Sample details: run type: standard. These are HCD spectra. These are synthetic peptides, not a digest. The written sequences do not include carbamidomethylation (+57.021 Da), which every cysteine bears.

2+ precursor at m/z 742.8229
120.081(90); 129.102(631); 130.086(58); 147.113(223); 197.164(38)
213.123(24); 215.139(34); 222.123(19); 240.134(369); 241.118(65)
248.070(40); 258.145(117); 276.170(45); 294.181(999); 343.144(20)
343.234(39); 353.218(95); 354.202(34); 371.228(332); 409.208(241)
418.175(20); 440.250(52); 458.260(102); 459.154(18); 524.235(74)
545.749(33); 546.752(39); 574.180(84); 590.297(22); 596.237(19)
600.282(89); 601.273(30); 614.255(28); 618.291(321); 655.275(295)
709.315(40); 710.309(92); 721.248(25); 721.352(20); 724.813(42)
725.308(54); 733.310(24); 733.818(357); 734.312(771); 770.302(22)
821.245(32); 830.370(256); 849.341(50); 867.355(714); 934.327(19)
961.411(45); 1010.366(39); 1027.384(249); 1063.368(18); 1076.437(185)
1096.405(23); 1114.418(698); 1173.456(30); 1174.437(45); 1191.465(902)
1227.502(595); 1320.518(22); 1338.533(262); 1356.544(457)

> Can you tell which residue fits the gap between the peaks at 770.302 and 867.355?
Observed difference: 97.053. Matching residue: proline (P). Residue mass: 97.053.

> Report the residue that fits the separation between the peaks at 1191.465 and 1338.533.
Measured gap 147.068 versus residue mass 147.068: a match to phenylalanine (F).

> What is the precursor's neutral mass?
Using (m/z − 1.00728) × 2, the mass is 1483.631 Da.

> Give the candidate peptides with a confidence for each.
KEISCPDMDDFK
Probability correct: 99%

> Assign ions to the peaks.
147.113 is y1+, 294.181 is y2+, 409.208 is y3+, 524.235 is y4+, 655.275 is y5+, 770.302 is y6+, 867.355 is y7+, 1027.384 is y8+, 1114.418 is y9+, 1227.502 is y10+, 614.255 is y10++, 1356.544 is y11+, 258.145 is b2+, 371.228 is b3+, 458.260 is b4+, 618.291 is b5+, 830.370 is b7+, 961.411 is b8+, 1076.437 is b9+, 1191.465 is b10+, 596.237 is b10++, 1338.533 is b11+, 129.102 is y1-H2O+, 130.086 is y1-NH3+, 276.170 is y2-H2O+, 849.341 is y7-H2O+, 1010.366 is y8-NH3+, 1096.405 is y9-H2O+, 240.134 is b2-H2O+, 241.118 is b2-NH3+, 353.218 is b3-H2O+, 354.202 is b3-NH3+, 440.250 is b4-H2O+, 600.282 is b5-H2O+, 1173.456 is b10-H2O+, 1174.437 is b10-NH3+, 1320.518 is b11-H2O+, 343.234 is a3+, 590.297 is a5+, 733.818 is prec-H2O++, 734.312 is prec-NH3++, 248.070 is internal SC, 459.154 is internal PDMD, 574.180 is internal PDMDD, 721.248 is internal PDMDDF, 120.081 is immonium F